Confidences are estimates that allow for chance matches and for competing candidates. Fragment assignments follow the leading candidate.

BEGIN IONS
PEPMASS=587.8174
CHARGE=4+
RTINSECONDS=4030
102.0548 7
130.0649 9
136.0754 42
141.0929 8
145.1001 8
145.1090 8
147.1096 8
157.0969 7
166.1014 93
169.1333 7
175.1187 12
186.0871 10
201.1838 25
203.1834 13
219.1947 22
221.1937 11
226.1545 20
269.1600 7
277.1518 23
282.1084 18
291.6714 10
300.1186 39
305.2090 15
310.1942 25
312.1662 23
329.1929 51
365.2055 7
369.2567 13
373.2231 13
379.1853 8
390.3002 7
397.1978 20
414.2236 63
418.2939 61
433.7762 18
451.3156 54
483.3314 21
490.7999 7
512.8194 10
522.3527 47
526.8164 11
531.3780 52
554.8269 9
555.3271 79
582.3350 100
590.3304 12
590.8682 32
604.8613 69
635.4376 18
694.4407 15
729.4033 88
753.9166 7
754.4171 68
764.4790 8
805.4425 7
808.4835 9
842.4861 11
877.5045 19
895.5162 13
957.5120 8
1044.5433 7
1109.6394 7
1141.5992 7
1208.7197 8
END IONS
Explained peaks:
| m/z | ion |
|---|---|
| 451.3156 | y1 |
| 522.3527 | y2 |
| 635.4376 | y3 |
| 764.4790 | y4 |
| 418.2939 | b1 |
| 531.3780 | b2 |
| 694.4407 | b3 |
| 808.4835 | b5 |
| 895.5162 | b6 |
| 877.5045 | b6-H2O |
| 390.3002 | a1 |
| 102.0548 | imm E |
| 136.0754 | imm Y |
| 305.2090 | whole tag |
Proposed peptides:
#1 (itraq8)-IIYGGSVNAANC(mmts)AELAK(itraq8)	99%
Modifications: an iTRAQ 8-plex tag on the N-terminus, methylthio (MMTS) blocking on C12 and an iTRAQ 8-plex tag on K17; Elemental formula: C88[13C]14H170N26[15N]2O30S2; Calculated monoisotopic mass: 2347.2489 Da; Precursor error: -3.6 ppm; Cleavages seen: 9 of 16; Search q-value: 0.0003; Measured neutral mass: 2347.240 Da; Order not fixed by the main ion series: V7-A13

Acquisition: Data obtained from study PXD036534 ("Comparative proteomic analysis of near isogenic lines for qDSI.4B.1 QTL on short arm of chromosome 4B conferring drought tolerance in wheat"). The analysed material came from Triticum aestivum. The sample: strain: near-isogenic line pair qDSI.4B.1-8; material: flag leaf; time: 7 days after anthesis; fraction: 8. The digest was prepared with trypsin. Data were collected on Q Exactive HF.